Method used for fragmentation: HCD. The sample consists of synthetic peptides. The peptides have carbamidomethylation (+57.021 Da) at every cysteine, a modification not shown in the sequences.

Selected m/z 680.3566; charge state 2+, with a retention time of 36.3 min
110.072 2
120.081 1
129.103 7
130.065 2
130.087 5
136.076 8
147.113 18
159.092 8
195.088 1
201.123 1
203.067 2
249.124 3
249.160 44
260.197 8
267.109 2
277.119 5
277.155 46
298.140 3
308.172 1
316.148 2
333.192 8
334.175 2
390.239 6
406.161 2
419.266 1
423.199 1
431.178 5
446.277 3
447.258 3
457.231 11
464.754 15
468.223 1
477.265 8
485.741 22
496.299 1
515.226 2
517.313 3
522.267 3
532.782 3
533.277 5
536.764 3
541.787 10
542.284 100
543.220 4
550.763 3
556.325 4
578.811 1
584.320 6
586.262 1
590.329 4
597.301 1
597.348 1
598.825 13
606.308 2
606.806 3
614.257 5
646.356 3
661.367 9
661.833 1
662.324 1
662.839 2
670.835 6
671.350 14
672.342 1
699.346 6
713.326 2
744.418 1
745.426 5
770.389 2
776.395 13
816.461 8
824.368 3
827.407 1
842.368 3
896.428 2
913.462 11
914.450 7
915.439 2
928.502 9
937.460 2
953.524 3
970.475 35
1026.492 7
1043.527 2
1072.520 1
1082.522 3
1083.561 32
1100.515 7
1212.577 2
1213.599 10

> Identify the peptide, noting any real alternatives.
YIIGHDAGSWLK
Confidence: firm

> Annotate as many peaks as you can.
imm(H) at 110.072, y(1)-H2O at 129.103, y(1)-NH3 at 130.087, imm(Y) at 136.076, y(1) at 147.113, imm(W) at 159.092, internal GH at 195.088, a(2) at 249.160, y(2) at 260.197, b(2) at 277.155, internal IGH at 308.172, b(3) at 390.239, a(4) at 419.266, internal IGHD at 423.199, y(3) at 446.277, b(4) at 447.258, y(8)++ at 457.231, y(9)++ at 485.741, y(10)-H2O++ at 533.277, y(10)++ at 542.284, b(10)++ at 550.763, a(5) at 556.325, b(5) at 584.320, y(5) at 590.329, y(11)++ at 598.825, y(6) at 661.367, precursor-H2O++ at 671.350, b(6) at 699.346, b(7) at 770.389, y(7) at 776.395, b(8) at 827.407, b(9)-H2O at 896.428, y(8) at 913.462, y(9) at 970.475, a(10) at 1072.520, y(10) at 1083.561, b(10) at 1100.515, b(11) at 1213.599

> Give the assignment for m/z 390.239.
The ion b(3) gives the peak at m/z 390.239; it corresponds to the first 3 residues (YII), charge 1+.

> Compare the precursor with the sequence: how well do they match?
theoretical_mz=680.3564; error=+0.3 ppm.